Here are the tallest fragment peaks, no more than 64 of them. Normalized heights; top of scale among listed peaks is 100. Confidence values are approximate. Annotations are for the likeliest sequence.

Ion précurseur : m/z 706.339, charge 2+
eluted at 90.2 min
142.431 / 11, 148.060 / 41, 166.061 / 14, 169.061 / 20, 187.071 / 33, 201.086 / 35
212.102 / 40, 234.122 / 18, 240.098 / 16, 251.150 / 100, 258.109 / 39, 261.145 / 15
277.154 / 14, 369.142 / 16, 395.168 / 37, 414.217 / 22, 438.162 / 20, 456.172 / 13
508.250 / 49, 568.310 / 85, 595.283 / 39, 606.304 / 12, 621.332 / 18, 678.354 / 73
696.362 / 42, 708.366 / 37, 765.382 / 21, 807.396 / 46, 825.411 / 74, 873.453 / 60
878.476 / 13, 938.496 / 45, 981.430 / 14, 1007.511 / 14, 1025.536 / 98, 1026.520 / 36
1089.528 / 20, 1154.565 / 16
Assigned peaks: 148.060 y(1), 169.061 b(2)-H2O, 187.071 b(2), 201.086 int(AE), 240.098 b(3)-H2O, 251.150 int(HL), 258.109 b(3), 261.145 y(2), 369.142 b(4)-H2O, 395.168 int(EQH), 456.172 b(5)-H2O, 508.250 int(LEQH), 568.310 y(5), 678.354 y(6)-H2O, 696.362 y(6), 807.396 y(7)-H2O, 825.411 y(7), 938.496 y(8), 981.430 b(9), 1007.511 y(9)-H2O, 1025.536 y(9), 1154.565 y(10)
Sequence: EGAESLEQHLGLE (confidence 99%)
Modifications: none
Molecular formula: C59H94N16O24
Explained intensity: 70%
Backbone bonds with an ion: 10 of 12
Protein's organism: Homo sapiens
Precursor neutral mass: 1410.663 Da
Peptide ends: one end was not made by the enzyme

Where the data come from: Sample: Homo sapiens. The sample: strain: HepG2; material: cell lysate; extract: anti-Flag pull-down; time: 24 h after adenovirus. The enzyme used for digestion was trypsin. Fragmentation was carried out by HCD, with Orbitrap Fusion as the instrument.